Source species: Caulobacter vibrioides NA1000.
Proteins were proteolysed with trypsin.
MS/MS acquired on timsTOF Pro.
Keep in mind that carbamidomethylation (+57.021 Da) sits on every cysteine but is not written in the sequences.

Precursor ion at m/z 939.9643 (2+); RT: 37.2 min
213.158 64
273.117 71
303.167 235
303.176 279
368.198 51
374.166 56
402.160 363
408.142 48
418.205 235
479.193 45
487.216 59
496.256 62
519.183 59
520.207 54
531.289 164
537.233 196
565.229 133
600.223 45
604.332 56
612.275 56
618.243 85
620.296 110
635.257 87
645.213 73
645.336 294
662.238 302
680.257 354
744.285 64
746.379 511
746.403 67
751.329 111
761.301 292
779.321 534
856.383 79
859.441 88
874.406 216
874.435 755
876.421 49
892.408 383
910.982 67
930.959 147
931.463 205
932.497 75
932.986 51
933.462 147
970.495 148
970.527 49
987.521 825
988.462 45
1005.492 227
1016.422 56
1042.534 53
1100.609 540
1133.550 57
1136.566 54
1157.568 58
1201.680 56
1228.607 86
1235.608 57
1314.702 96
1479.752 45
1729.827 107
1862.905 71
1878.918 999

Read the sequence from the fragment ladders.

With m/z 939.9643 and charge 2+, the precursor has a neutral mass of 1877.914 Da.

The y series goes from the C-terminus, and its starting value is water plus a proton (19.018):
y2 303.176: +284.158 = a gap that may be Q + R (this step gives no order)
y3 418.205: +115.029 = D
y4 531.289: +113.084 = L/I
y5 645.336: +114.047 = N
y6 746.379: +101.043 = T
y7 874.435: +128.056 = Q
y8 987.521: +113.086 = L/I
y9 1100.609: +113.088 = L/I
y11 1314.702: +214.093 = a gap that may be D + V (this step gives no order)
The gap from the last y ion to the whole peptide (MH+) is 564.22, which corresponds to residues not identified by this step

Starting from a proton (1.007), the b series reads from the N-terminus:
b(n) 273.117: +272.110 = residues not identified by this step
b(n) 402.160: +129.043 = E
b(n) 565.229: +163.069 = Y
b(n) 680.257: +115.028 = D
b(n) 779.321: +99.064 = V
b(n) 892.408: +113.087 = L/I
b(n) 1005.492: +113.084 = L/I
b(n) 1133.550: +128.058 = Q

Putting the steps together: [gap 272.110]EYDVLLQTNLD[gap 284.158]. This is not a full sequence. Any L could be I.

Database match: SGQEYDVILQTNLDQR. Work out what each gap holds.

Gap 272.110 -> SGQ (272.112)
Gap 284.158 -> QR (284.160)
Whole peptide: calculated 1877.912 Da, measured 1877.914.

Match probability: 99%
Peak labels:
- y(2), 303.18
- y(3), 418.21
- y(4), 531.29
- y(5), 645.34
- y(6), 746.38
- y(7), 874.44
- y(8), 987.52
- y(9), 1100.61
- y(11), 1314.70
- b(3), 273.12
- b(4), 402.16
- b(5), 565.23
- b(6), 680.26
- b(7), 779.32
- b(8), 892.41
- b(9), 1005.49
- b(10), 1133.55
- y(8)-NH3, 970.50
- b(6)-H2O, 662.24
- b(7)-H2O, 761.30
- b(8)-H2O, 874.41
- b(9)-NH3, 988.46
- a(4), 374.17
- a(5), 537.23
- a(7), 751.33
- p-H2O^2, 930.96
- p, 1878.92
- internal VI, 213.16
- internal EYD, 408.14
- p-H2O^2 M+1, 931.46